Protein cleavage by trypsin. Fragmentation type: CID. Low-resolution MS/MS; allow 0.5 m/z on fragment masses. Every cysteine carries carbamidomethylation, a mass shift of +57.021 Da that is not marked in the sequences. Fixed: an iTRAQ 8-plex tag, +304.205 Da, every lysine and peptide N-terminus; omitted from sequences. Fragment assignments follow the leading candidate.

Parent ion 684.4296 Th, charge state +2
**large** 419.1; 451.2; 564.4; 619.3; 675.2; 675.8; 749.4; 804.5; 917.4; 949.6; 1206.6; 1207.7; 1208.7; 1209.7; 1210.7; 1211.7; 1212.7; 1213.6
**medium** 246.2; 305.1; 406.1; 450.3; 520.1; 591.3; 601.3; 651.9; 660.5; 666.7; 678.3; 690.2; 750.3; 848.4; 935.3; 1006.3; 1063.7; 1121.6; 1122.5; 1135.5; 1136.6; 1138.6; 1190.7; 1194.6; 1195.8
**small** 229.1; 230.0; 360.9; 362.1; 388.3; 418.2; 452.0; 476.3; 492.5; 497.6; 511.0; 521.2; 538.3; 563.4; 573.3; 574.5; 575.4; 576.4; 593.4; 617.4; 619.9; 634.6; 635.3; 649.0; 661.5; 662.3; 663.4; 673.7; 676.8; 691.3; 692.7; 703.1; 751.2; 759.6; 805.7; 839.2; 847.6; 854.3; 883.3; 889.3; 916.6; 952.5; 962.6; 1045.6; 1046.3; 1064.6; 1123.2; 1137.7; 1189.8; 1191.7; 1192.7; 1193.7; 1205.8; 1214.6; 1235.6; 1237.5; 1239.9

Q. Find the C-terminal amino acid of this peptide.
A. Lysine, written K.

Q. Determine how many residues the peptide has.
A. Number of residues: 7.

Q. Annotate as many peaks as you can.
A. 419.1: b1; 451.2: y1; 452.0: y1 M+1; 520.1: b2; 521.2: b2 M+1; 564.4: y2; 591.3: a3; 601.3: b3-H2O; 619.3: b3; 675.2: precursor-H2O++; 678.3: y3; 690.2: b4; 749.4: y4; 750.3: y4 M+1; 804.5: b5; 848.4: y5; 917.4: b6; 949.6: y6

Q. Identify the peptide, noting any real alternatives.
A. NTVANLK [99%]